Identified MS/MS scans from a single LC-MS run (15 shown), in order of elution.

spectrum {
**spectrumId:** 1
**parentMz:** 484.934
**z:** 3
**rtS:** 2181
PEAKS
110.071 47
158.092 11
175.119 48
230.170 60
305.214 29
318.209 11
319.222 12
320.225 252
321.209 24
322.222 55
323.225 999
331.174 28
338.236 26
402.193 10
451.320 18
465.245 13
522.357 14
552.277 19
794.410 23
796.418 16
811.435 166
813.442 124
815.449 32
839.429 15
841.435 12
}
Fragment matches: 451.320 = y1, 522.357 = y2, 465.245 = b1, 552.277 = b2, 402.193 = b4²⁺, 110.071 = Imm-H, 305.214 = cleaved tag
Proposed sequence: [TMTpro]-C[Carbamidomethyl]SHNQAK[TMTpro]
Estimated confidence: very likely, 90%
Other possibilities: none
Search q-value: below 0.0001

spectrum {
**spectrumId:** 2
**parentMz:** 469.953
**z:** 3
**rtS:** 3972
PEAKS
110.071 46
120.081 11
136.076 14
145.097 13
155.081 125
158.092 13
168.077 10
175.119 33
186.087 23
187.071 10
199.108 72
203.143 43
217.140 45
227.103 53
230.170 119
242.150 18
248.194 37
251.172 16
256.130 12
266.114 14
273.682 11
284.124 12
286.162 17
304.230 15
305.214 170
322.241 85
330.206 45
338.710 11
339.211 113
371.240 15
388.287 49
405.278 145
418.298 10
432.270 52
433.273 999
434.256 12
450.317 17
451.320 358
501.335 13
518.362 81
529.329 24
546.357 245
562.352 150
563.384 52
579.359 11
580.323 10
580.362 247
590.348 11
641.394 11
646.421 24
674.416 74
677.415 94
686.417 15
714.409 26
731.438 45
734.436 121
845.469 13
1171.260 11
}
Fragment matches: 451.320 = y1, 580.362 = y2, 677.415 = y3, 339.211 = y3²⁺, 734.436 = y4, 433.273 = b1, 546.357 = b2, 674.416 = b3, 731.438 = b4, 562.352 = y2-H2O, 330.206 = y3-H2O²⁺, 845.469 = y5-NH3, 529.329 = b2-NH3, 714.409 = b4-NH3, 405.278 = a1, 518.362 = a2, 646.421 = a3, 155.081 = internal-GP, 158.092 = internal-QG-CO, 186.087 = internal-QG, 199.108 = internal-PE-CO, 227.103 = internal-PE, 242.150 = internal-LQ, 266.114 = internal-GPE-H2O, 284.124 = internal-GPE, 305.214 = cleaved tag
Proposed sequence: [TMTpro]-QLQGPEK[TMTpro]
Estimated confidence: near certain, 99%
Other possibilities: none
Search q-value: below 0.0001

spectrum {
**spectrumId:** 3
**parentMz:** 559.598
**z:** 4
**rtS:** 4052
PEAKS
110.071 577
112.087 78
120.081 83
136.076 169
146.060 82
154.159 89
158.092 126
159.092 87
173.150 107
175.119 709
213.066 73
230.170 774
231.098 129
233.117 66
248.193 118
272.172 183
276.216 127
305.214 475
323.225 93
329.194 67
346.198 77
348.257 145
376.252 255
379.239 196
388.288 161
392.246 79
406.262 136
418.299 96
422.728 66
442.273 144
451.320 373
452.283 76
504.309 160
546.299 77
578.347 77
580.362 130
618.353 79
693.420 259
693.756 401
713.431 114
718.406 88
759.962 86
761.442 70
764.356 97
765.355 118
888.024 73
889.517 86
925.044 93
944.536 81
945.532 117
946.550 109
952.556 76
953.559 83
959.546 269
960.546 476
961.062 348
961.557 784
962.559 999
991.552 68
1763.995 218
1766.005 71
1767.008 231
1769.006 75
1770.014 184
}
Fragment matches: 451.320 = y1, 580.362 = y2, 305.214 = cleaved tag
Proposed sequence: [TMTpro]-K[TMTpro]EEIK[TMTpro]DEK[TMTpro]
Estimated confidence: very likely, 90%
Other possibilities: none
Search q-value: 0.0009

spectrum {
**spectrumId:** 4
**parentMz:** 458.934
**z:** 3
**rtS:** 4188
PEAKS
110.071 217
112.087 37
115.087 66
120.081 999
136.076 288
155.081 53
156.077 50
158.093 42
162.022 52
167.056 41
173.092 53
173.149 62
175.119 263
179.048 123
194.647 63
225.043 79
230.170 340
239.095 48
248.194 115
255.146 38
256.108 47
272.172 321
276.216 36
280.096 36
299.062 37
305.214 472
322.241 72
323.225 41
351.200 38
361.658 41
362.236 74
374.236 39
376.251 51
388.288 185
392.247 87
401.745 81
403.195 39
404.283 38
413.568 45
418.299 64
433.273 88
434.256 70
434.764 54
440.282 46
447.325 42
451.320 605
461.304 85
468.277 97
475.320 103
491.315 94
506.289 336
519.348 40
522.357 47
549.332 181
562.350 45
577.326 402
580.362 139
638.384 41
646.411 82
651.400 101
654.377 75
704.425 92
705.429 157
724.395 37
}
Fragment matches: 451.320 = y1, 580.362 = y2, 651.400 = y3, 392.247 = b1, 506.289 = b2, 577.326 = b3, 724.395 = b4, 562.350 = y2-H2O, 549.332 = a3, 120.081 = Imm-F, 305.214 = cleaved tag
Proposed sequence: [TMTpro]-SNAFAEK[TMTpro]
Estimated confidence: near certain, 99%
Other possibilities: none
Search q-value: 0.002

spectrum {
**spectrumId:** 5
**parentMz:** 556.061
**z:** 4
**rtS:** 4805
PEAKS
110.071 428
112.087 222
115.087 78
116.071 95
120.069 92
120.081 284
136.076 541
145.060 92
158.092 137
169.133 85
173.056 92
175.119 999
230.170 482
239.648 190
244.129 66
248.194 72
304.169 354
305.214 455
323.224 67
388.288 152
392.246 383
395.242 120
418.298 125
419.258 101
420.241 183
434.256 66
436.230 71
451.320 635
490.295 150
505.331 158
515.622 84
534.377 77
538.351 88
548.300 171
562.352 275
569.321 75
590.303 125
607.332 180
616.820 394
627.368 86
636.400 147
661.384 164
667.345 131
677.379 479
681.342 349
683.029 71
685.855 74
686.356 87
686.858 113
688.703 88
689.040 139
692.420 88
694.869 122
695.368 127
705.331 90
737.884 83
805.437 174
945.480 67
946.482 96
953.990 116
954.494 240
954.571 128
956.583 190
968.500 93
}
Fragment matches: 175.119 = y1, 239.648 = y3²⁺, 607.332 = y4, 304.169 = y4²⁺, 627.368 = y7²⁺, 515.622 = y9³⁺, 392.246 = b1, 505.331 = b2, 562.352 = b3, 677.379 = b4, 805.437 = b5, 968.500 = b6, 158.092 = y1-NH3, 590.303 = y4-NH3, 705.331 = y5-NH3, 569.321 = y6-NH3²⁺, 112.087 = Imm-R-NH3, 120.081 = Imm-F, 136.076 = Imm-Y, 305.214 = cleaved tag
Proposed sequence: [TMTpro]-SLGDQYVK[TMTpro]DEFRR
Estimated confidence: near certain, 99%
Other possibilities: none
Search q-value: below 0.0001

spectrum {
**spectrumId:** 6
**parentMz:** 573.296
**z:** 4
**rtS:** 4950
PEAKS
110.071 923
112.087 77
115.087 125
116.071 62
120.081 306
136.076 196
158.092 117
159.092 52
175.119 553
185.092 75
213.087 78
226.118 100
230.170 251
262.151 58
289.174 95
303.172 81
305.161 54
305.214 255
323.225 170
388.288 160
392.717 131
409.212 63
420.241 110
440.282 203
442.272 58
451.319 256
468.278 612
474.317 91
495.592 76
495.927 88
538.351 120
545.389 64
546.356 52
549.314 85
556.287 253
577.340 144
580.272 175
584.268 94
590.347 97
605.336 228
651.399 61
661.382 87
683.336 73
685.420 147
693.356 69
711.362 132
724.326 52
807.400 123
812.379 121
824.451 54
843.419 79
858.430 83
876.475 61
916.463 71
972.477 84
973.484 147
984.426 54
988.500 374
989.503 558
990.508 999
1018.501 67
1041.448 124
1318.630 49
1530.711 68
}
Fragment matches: 175.119 = y1, 584.268 = y4, 683.336 = y5, 812.379 = y6, 984.426 = y8, 1041.448 = y9, 843.419 = y12²⁺, 468.278 = b1, 605.336 = b2, 303.172 = b2²⁺, 409.212 = b4²⁺, 158.092 = y1-NH3, 440.282 = a1, 577.340 = a2, 110.071 = Imm-H, 112.087 = Imm-R-NH3, 120.081 = Imm-F, 136.076 = Imm-Y, 305.214 = cleaved tag
Proposed sequence: [TMTpro]-YHPDK[TMTpro]GGDEVMFMR
Estimated confidence: near certain, 99%
Other possibilities: none
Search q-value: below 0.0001

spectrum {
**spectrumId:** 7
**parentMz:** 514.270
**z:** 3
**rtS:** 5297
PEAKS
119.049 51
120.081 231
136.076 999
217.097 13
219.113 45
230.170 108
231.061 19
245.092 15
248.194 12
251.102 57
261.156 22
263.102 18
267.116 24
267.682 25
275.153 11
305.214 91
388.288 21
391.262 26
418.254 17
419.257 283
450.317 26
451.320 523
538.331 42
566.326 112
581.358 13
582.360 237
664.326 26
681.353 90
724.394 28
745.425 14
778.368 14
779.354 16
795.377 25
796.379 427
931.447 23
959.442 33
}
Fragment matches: 451.320 = y1, 582.360 = y2, 745.425 = y3, 419.257 = b1, 566.326 = b2, 681.353 = b3, 796.379 = b4, 959.442 = b5, 664.326 = b3-NH3, 778.368 = b4-H2O, 779.354 = b4-NH3, 391.262 = a1, 538.331 = a2, 931.447 = a5, 231.061 = internal-DD, 263.102 = internal-FD, 120.081 = Imm-F, 136.076 = Imm-Y, 305.214 = cleaved tag
Proposed sequence: [TMTpro]-NFDDYMK[TMTpro]
Estimated confidence: near certain, 99%
Other possibilities: none
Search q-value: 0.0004

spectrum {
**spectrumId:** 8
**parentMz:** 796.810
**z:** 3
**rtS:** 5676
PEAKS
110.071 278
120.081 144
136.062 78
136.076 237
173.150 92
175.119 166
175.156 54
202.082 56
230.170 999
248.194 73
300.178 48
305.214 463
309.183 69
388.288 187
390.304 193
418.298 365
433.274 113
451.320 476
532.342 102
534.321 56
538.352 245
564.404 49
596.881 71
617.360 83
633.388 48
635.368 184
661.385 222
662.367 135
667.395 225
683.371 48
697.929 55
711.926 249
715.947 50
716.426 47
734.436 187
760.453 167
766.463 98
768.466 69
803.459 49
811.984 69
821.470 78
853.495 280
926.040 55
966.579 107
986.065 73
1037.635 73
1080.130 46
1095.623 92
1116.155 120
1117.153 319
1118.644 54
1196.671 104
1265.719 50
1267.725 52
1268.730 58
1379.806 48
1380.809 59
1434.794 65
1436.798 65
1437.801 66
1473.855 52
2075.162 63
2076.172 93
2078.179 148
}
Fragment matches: 451.320 = y1, 538.352 = y2, 667.395 = y3, 766.463 = y4, 853.495 = y5, 966.579 = y6, 1095.623 = y7, 1196.671 = y8, 986.065 = y12²⁺, 418.298 = b1, 532.342 = b2, 661.385 = b3, 760.453 = b4, 596.881 = b5²⁺, 711.926 = b7²⁺, 768.466 = b8²⁺, 811.984 = b9²⁺, 926.040 = b11²⁺, 390.304 = a1, 633.388 = a3, 305.214 = cleaved tag
Proposed sequence: [TMTpro]-INEVK[TMTpro]TEISVESK[TMTpro]
Estimated confidence: near certain, 99%
Other possibilities: none
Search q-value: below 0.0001

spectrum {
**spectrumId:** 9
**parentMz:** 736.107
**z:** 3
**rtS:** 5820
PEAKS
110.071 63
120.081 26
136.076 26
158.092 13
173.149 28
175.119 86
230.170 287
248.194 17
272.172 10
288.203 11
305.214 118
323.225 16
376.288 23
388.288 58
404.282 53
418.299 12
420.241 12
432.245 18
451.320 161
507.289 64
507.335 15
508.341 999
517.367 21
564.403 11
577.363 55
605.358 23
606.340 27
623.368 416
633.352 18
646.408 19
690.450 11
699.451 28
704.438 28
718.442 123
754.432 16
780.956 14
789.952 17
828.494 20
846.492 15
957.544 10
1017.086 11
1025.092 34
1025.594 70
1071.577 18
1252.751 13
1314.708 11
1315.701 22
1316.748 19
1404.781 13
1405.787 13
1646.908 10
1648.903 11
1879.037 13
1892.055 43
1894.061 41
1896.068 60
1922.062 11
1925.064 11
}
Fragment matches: 175.119 = y1, 288.203 = y2, 699.451 = y6, 828.494 = y7, 957.544 = y8, 1071.577 = y9, 780.956 = y11²⁺, 404.282 = b1, 517.367 = b2, 646.408 = b3, 754.432 = b8²⁺, 789.952 = b9²⁺, 846.492 = b10²⁺, 158.092 = y1-NH3, 376.288 = a1, 305.214 = cleaved tag
Proposed sequence: [TMTpro]-VLEGK[TMTpro]NEEALQVLR
Estimated confidence: very likely, 90%
Other possibilities: none
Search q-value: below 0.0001

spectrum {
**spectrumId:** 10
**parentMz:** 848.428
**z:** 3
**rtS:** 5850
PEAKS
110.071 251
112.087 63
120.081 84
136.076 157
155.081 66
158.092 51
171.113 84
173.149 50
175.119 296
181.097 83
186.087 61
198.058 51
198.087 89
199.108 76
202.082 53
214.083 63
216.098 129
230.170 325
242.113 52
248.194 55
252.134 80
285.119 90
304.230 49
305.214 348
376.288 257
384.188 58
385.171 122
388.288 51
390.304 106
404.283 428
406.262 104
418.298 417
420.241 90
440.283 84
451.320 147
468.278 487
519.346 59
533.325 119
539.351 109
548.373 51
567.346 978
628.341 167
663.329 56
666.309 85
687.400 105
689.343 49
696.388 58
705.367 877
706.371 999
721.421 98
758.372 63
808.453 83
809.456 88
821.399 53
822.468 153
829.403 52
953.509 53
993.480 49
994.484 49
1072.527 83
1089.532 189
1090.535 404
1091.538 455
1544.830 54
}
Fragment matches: 175.119 = y1, 705.367 = y7, 1089.532 = y11, 468.278 = b1, 567.346 = b2, 721.421 = b4, 808.453 = b5, 158.092 = y1-NH3, 440.283 = a1, 539.351 = a2, 186.087 = internal-GAG, 242.113 = internal-PGS, 385.171 = internal-PTAD, 112.087 = Imm-R-NH3, 120.081 = Imm-F, 136.076 = Imm-Y, 305.214 = cleaved tag
Proposed sequence: [TMTpro]-YVPGSSGSSNTLPTADPFTGAGR
Estimated confidence: very likely, 90%
Other possibilities: none
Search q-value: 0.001

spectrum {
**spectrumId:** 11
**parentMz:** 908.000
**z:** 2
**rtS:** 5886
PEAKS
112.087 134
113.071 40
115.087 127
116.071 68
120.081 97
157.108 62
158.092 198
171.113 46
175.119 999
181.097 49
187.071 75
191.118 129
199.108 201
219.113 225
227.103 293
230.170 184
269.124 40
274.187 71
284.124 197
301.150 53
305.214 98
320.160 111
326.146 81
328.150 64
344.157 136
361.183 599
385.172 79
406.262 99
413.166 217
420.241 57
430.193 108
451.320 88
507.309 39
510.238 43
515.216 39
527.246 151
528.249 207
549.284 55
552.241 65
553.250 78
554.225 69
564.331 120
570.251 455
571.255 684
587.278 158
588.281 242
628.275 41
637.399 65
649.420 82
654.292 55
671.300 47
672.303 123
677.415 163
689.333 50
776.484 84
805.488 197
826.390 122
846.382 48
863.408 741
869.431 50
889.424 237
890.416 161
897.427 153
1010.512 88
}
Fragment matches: 451.320 = y1, 637.399 = y2, 805.488 = y4, 420.241 = b1, 549.284 = b2, 826.390 = b4, 897.427 = b5, 1010.512 = b6, 869.431 = a5, 305.214 = cleaved tag
Proposed sequence: [TMTpro]-DEYNALPAWK[TMTpro]
Estimated confidence: very likely, 90%
Other possibilities: none
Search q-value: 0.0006

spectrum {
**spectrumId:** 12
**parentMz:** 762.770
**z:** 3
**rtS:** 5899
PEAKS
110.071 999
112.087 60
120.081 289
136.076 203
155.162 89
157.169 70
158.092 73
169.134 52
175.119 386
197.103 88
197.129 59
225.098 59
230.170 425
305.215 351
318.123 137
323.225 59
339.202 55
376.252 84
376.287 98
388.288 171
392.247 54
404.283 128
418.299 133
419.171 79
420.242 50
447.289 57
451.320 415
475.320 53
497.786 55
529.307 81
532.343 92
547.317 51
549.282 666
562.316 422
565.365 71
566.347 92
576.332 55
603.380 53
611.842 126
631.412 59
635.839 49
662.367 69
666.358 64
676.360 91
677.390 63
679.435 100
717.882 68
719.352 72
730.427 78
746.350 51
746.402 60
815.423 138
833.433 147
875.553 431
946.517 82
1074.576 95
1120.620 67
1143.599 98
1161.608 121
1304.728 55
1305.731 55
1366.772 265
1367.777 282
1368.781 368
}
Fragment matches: 451.320 = y1, 566.347 = y2, 679.435 = y3, 875.553 = y5, 376.252 = b1, 447.289 = b2, 562.316 = b3, 746.402 = b5, 833.433 = b6, 946.517 = b7, 1074.576 = b8, 1161.608 = b9, 815.423 = b6-H2O, 1143.599 = b9-H2O, 110.071 = Imm-H, 305.215 = cleaved tag
Proposed sequence: [TMTpro]-AADPSSLQSHIPVLDK[TMTpro]
Estimated confidence: near certain, 99%
Other possibilities: none
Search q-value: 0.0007

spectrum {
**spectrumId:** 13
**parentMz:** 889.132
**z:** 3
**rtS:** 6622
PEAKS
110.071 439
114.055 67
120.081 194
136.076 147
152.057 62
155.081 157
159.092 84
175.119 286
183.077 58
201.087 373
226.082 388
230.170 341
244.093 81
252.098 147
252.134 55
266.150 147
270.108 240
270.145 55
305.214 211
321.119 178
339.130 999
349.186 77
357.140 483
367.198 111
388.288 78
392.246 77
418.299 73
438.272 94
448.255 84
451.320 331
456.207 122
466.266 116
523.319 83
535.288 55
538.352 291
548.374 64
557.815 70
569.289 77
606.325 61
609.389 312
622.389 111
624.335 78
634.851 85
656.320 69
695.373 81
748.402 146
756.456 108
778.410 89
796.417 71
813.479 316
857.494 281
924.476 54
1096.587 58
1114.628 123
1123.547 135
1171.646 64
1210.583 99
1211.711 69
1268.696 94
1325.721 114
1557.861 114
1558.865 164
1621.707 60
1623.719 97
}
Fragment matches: 451.320 = y1, 538.352 = y2, 609.389 = y3, 756.456 = y4, 813.479 = y5, 1114.628 = y8, 557.815 = y8²⁺, 1171.646 = y9, 1268.696 = y10, 634.851 = y10²⁺, 1325.721 = y11, 1096.587 = y21²⁺, 114.055 = b1, 201.087 = b2, 183.077 = b2-H2O, 270.108 = b3-H2O, 357.140 = b4-H2O, 456.207 = b5-H2O, 252.134 = internal-PGP, 266.150 = internal-PPA, 270.145 = internal-PAT, 367.198 = internal-PPAT, 466.266 = internal-PPATV, 120.081 = Imm-F, 305.214 = cleaved tag
Proposed sequence: [Acetyl]-ASSSVPPATVSAATAGPGPGFGFASK[TMTpro]
Estimated confidence: very likely, 90%
Other possibilities: none
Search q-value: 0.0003

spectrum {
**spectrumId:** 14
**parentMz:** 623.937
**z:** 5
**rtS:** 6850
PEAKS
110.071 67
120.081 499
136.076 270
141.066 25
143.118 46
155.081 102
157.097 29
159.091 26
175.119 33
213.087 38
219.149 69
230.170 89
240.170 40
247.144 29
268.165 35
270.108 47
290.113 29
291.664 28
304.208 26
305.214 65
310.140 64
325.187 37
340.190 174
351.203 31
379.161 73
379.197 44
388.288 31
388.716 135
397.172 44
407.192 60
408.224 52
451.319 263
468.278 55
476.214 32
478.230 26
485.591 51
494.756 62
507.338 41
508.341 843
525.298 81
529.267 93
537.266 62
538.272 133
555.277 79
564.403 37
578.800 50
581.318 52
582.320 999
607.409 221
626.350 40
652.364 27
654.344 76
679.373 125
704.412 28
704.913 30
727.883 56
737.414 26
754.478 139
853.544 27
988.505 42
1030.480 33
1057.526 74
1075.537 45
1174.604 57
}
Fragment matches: 451.319 = y1, 508.341 = y2, 607.409 = y3, 304.208 = y3²⁺, 754.478 = y4, 853.544 = y5, 704.412 = y11²⁺, 468.278 = b1, 525.298 = b2, 582.320 = b3, 679.373 = b4, 988.505 = b7, 1075.537 = b8, 1174.604 = b9, 1057.526 = b8-H2O, 155.081 = internal-GP, 157.097 = internal-GV, 213.087 = internal-PD, 219.149 = internal-VF-CO, 247.144 = internal-VF, 268.165 = internal-PGI, 310.140 = internal-PPD, 325.187 = internal-VQP, 397.172 = internal-PPDS, 407.192 = internal-PPPD, 555.277 = internal-PGIGTE, 120.081 = Imm-F, 136.076 = Imm-Y, 305.214 = cleaved tag, 704.913 = y11²⁺ iso1
Proposed sequence: [TMTpro]-YGGPPPDSVYSGVQPGIGTEVFVGK[TMTpro]
Estimated confidence: near certain, 99%
Other possibilities: none
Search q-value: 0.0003

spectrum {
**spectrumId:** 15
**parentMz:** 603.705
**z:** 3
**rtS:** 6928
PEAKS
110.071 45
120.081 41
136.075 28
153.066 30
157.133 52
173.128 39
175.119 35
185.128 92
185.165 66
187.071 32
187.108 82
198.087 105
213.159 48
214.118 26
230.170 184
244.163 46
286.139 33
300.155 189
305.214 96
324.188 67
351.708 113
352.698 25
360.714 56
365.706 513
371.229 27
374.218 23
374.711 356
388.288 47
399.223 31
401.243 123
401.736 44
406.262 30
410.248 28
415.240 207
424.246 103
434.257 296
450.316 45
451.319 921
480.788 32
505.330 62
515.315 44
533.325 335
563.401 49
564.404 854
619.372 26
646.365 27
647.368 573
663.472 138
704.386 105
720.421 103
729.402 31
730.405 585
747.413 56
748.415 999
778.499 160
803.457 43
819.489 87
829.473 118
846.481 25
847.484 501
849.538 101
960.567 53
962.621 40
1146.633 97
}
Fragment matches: 451.319 = y1, 564.404 = y2, 663.472 = y3, 778.499 = y4, 849.538 = y5, 962.621 = y6, 434.257 = b1, 533.325 = b2, 647.368 = b3, 748.415 = b4, 847.484 = b5, 960.567 = b6, 1146.633 = b8, 515.315 = b2-H2O, 730.405 = b4-H2O, 829.473 = b5-H2O, 406.262 = a1, 505.330 = a2, 619.372 = a3, 720.421 = a4, 819.489 = a5, 157.133 = internal-LA-CO, 185.128 = internal-LA, 185.165 = internal-VL-CO, 187.071 = internal-AD, 213.159 = internal-VL, 214.118 = internal-VN, 286.139 = internal-ADV, 300.155 = internal-LAD, 399.223 = internal-VLAD, 305.214 = cleaved tag
Proposed sequence: [TMTpro]-EVNTVLADVIK[TMTpro]
Estimated confidence: near certain, 99%
Other possibilities: none
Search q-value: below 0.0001

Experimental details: The sample material stems from Homo sapiens. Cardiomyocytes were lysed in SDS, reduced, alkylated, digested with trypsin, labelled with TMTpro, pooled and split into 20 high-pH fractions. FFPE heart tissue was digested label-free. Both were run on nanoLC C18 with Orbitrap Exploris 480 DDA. Cleaved with trypsin. The mass spectrometer used was Orbitrap Exploris 480, with HCD as the fragmentation method.